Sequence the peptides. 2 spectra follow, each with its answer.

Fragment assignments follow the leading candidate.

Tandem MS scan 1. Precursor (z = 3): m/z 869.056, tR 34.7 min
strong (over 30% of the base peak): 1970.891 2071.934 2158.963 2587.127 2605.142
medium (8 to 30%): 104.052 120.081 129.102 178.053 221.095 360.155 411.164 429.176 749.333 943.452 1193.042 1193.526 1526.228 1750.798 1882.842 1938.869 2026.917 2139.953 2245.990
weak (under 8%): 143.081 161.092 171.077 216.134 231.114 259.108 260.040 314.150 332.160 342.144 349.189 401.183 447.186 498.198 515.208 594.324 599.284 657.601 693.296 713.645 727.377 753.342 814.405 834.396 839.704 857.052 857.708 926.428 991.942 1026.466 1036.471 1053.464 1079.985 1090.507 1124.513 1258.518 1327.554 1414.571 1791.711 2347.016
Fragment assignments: 221.10 -> y(2), 349.19 -> y(3), 599.28 -> y(5), 727.38 -> y(6), 814.41 -> y(7), 943.45 -> y(8), 1090.51 -> y(9), 1970.89 -> y(17), 2071.93 -> y(18), 1036.47 -> y(18)(2+), 2158.96 -> y(19), 1079.99 -> y(19)(2+), 2245.99 -> y(20), 749.33 -> y(20)(3+), 2347.02 -> y(21), 259.11 -> b(2), 360.16 -> b(3), 447.19 -> b(4), 1327.55 -> b(12), 1414.57 -> b(13), 1193.04 -> b(21)(2+), 926.43 -> y(8)-17, 342.14 -> b(3)-18, 429.18 -> b(4)-18, 231.11 -> a(2), 332.16 -> a(3), 2605.14 -> precursor, 216.13 -> internal-SK, 104.05 -> imm. M, 120.08 -> imm. F
Best candidate: [Gln->pyro-Glu]-QFTSSTSYNRGDSTFESKSYKMA, probability 0.99
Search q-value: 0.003 | Order taken from the database: Q1-F2, S7-D12, S19-Y20, M22-A23

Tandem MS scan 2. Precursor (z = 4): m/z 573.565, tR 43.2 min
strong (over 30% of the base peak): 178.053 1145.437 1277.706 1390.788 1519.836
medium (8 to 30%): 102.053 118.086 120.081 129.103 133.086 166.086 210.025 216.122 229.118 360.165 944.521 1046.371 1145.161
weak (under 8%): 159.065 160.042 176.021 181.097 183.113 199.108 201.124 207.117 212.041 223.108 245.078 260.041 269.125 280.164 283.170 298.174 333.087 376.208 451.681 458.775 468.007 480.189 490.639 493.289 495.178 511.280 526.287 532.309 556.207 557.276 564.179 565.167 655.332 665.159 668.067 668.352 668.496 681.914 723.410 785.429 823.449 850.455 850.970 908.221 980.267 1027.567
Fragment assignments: 118.09 -> y(1), 493.29 -> b(5), 458.78 -> b(9)(2+), 532.31 -> b(10)(2+), 1277.71 -> b(12), 1390.79 -> b(13), 1519.84 -> b(14), 229.12 -> y(2)-18, 376.21 -> b(4)-18, 280.16 -> internal-PTV-18, 298.17 -> internal-PTV, 526.29 -> internal-PTVID, 102.05 -> imm. E
Best candidate: AGKHVPRAVFVDLEPTVIDEV, probability 0.90
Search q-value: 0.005 | Order taken from the database: A1-V5, P6-V9, V11-D12, P15-E20

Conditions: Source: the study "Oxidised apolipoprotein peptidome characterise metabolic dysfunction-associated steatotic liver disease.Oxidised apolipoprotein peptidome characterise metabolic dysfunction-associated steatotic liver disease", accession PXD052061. The sample material stems from Homo sapiens. Sample details: material: serum. No digest: the peptides were measured without adding a protease. MS/MS acquired on Q Exactive.